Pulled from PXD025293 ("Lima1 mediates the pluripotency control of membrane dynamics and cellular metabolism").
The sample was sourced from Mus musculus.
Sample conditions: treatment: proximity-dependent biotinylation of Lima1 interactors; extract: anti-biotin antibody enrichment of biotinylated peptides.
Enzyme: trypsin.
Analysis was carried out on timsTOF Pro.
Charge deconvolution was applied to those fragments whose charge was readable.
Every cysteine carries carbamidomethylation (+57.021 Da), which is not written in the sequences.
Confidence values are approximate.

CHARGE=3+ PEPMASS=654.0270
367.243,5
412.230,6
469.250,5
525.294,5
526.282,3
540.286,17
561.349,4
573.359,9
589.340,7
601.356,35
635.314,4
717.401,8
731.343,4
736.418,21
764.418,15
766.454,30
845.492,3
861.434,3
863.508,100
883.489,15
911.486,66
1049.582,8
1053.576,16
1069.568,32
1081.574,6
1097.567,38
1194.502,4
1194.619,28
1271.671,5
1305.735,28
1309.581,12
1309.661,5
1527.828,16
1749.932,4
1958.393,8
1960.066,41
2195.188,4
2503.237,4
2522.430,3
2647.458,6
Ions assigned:
* 412.230 = y3 +HQK
* 469.250 = y4 +G
* 540.286 = y5 +A
* 766.454 = y7 +LL
* 863.508 = y8 +P
* 1049.582 = y9 +W
* 525.294 = y9²⁺
* 1749.932 = y14
* 367.243 = b3 +PIR
* 601.356 = b5 +PH
* 764.418 = b6 +Y
* 911.486 = b7 +F
* 1097.567 = b8 +W
* 1194.619 = b9 +P
* 573.359 = a5
* 736.418 = a6
* 883.489 = a7
* 1069.568 = a8
* 1960.066 = p
* 589.340 = PLLAGH internal
Possible sequences:
  PIRPHYFWPLLAGHQK, 99%
Mods: none
Monoisotopic mass: 1959.0632 Da
Precursor mass error: -2.0 ppm
Intensity explained: 77%
Bonds covered: 10 of 15
Cleavage: one end was not made by the enzyme
Residues the ladder does not order: P1-I2, P4-H5, H14-K16